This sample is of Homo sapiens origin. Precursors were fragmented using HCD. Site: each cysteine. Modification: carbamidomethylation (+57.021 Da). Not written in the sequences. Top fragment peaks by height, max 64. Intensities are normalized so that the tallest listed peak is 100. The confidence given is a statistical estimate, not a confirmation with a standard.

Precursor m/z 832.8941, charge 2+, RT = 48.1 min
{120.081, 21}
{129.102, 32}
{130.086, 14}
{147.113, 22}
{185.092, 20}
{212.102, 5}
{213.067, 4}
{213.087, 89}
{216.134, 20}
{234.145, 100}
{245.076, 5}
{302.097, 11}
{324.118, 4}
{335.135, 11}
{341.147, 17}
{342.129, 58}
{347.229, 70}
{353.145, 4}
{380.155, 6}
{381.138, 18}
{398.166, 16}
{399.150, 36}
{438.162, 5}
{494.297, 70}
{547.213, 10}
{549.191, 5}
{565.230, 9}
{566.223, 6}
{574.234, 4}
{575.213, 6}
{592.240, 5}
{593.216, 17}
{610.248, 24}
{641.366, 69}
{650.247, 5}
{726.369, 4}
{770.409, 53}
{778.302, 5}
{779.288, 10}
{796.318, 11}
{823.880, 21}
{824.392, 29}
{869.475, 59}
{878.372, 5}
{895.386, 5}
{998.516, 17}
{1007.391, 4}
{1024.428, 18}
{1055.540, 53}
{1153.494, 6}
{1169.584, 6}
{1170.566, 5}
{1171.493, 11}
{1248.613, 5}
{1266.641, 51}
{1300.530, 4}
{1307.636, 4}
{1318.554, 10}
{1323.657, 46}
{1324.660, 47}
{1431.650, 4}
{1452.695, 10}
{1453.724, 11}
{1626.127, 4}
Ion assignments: 147.113 -> y1; 234.145 -> y2; 347.229 -> y3; 494.297 -> y4; 641.366 -> y5; 770.409 -> y6; 869.475 -> y7; 998.516 -> y8; 1055.540 -> y9; 1169.584 -> y10; 1266.641 -> y11; 1323.657 -> y12; 1452.695 -> y13; 213.087 -> b2; 342.129 -> b3; 399.150 -> b4; 610.248 -> b6; 796.318 -> b8; 895.386 -> b9; 1024.428 -> b10; 1171.493 -> b11; 1318.554 -> b12; 1431.650 -> b13; 129.102 -> y1-H2O; 130.086 -> y1-NH3; 216.134 -> y2-H2O; 1248.613 -> y11-H2O; 324.118 -> b3-H2O; 381.138 -> b4-H2O; 592.240 -> b6-H2O; 593.216 -> b6-NH3; 650.247 -> b7-NH3; 778.302 -> b8-H2O; 779.288 -> b8-NH3; 1007.391 -> b10-NH3; 185.092 -> a2; 823.880 -> p-H2O 2+; 212.102 -> internal PN; 245.076 -> internal DQ[Deamidated]; 302.097 -> internal DQ[Deamidated]G; 398.166 -> internal Q[Deamidated]GPN; 120.081 -> immonium F; 1324.660 -> y12 13C
Candidate sequences:
#1 PDQ[Deamidated]GPNGEVEFFLSK (98%)
Formula: C75H109N17O26 | Matched intensity: 88% | Bond coverage: 13 of 14 | Protein: Protocadherin-12 (PCDH12, Q9NPG4) | Protein positions: 271-285 | Precursor neutral mass: 1663.774 Da | Order not shown by the fragments: P1-D2